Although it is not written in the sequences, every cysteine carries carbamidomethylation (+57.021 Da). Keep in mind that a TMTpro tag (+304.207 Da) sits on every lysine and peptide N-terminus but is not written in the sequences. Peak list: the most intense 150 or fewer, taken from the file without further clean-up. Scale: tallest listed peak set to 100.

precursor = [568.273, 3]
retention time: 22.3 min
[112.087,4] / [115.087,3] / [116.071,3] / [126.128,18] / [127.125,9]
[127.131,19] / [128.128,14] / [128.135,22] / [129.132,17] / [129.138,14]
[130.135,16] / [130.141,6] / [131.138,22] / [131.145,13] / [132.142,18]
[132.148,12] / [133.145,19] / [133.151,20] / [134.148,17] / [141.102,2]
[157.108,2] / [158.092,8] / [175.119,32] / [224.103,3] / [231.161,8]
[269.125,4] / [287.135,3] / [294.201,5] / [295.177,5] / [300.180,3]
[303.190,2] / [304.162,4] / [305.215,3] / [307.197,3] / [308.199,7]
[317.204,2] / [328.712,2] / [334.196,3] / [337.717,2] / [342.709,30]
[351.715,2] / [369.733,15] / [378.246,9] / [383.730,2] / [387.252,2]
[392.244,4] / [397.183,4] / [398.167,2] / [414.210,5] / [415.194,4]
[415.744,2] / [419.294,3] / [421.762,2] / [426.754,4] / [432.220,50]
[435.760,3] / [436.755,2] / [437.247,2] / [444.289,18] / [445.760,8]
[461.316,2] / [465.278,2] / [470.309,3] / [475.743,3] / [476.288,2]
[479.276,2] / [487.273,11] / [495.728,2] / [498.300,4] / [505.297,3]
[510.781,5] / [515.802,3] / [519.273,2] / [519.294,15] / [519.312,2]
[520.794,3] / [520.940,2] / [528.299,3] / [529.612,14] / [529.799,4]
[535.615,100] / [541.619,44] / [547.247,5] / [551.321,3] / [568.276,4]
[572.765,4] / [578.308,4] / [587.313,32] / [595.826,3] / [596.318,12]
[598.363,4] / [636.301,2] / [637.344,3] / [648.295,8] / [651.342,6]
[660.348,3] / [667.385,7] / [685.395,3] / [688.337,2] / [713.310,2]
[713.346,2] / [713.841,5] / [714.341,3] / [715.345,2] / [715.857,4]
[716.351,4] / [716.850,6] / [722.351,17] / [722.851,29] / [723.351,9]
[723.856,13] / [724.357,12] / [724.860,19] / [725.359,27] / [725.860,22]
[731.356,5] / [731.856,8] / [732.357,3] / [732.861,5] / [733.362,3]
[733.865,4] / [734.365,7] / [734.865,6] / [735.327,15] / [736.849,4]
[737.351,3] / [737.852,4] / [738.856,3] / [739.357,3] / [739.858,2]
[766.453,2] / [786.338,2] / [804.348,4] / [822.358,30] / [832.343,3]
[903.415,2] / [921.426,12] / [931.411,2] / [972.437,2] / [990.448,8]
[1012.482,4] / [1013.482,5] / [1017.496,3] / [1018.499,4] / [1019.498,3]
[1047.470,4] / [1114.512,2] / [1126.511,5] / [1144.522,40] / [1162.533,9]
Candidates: {"RPGS[+79.9663]VSSTDQER": 0.99}
Explained intensity: 56%
Bonds covered: 10 of 11
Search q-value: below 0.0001
Source protein: Probable E3 ubiquitin-protein ligase IRF2BPL (IRF2BPL, Q9H1B7)
Observed mass: 1701.797 Da
Stretches of unproven order: P2-G3
Identified fragments: 175.119 (y1), 304.162 (y2), 432.220 (y3), 547.247 (y4), 648.295 (y5), 735.327 (y6), 822.358 (y7), 921.426 (y8), 461.316 (b1), 231.161 (b1^2), 308.199 (b3^2), 636.301 (b9^2), 157.108 (y1-H2O), 158.092 (y1-NH3), 287.135 (y2-NH3), 414.210 (y3-H2O), 415.194 (y3-NH3), 804.348 (y7-H2O), 903.415 (y8-H2O), 990.448 (y9-H3PO4), 495.728 (y9-H3PO4^2), 1047.470 (y10-H3PO4), 1144.522 (y11-H3PO4), 572.765 (y11-H3PO4^2), 598.363 (b3-NH3), 342.709 (b4-H3PO4^2), 392.244 (b5-H3PO4^2), 435.760 (b6-H3PO4^2), 475.743 (b6-H2O^2), 479.276 (b7-H3PO4^2), 529.799 (b8-H3PO4^2), 587.313 (b9-H3PO4^2), 651.342 (b10-H3PO4^2), 715.857 (b11-H3PO4^2), 535.615 (p-H3PO4^3), 568.276 (p^3), 112.087 (imm. R-NH3), 305.215 (whole tag), 126.128 (tag reporter), 127.125 (tag reporter), 127.131 (tag reporter), 128.128 (tag reporter), 128.135 (tag reporter), 129.132 (tag reporter), 129.138 (tag reporter), 130.135 (tag reporter), 130.141 (tag reporter), 131.138 (tag reporter), 131.145 (tag reporter), 132.142 (tag reporter), 132.148 (tag reporter), 133.145 (tag reporter), 133.151 (tag reporter), 134.148 (tag reporter)

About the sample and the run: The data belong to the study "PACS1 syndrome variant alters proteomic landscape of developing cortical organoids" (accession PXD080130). Organism(s): Homo sapiens. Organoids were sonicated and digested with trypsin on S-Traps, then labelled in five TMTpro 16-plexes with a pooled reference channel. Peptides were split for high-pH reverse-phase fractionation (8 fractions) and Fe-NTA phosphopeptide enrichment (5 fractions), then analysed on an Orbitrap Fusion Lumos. Conditions of this sample: material: cortical organoids. Digestion of the proteins employed trypsin. Instrument: Orbitrap Fusion Lumos, HCD.